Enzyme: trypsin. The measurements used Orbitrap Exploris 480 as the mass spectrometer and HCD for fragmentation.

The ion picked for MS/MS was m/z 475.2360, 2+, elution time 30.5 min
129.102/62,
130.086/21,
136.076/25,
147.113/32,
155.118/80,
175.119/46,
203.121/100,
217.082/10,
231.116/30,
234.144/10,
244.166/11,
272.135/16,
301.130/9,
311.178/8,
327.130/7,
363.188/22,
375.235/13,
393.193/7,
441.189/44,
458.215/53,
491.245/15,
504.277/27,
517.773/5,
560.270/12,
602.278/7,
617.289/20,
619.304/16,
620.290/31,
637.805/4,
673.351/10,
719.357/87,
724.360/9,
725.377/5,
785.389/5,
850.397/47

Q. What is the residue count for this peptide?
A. The peptide has 8 residues.

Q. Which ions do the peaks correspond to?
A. 147.113 [y1], 363.188 [y3], 491.245 [y4], 620.290 [y5], 719.357 [y6], 850.397 [y7], 231.116 [b2], 129.102 [y1-H2O], 130.086 [y1-NH3], 602.278 [y5-H2O], 203.121 [a2], 217.082 [int. SE]

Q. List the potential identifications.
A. VMVEQSEK
P(correct): 99%

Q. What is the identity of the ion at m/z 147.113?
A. The ion y1 accounts for m/z 147.113: the last residue (K), charge 1+.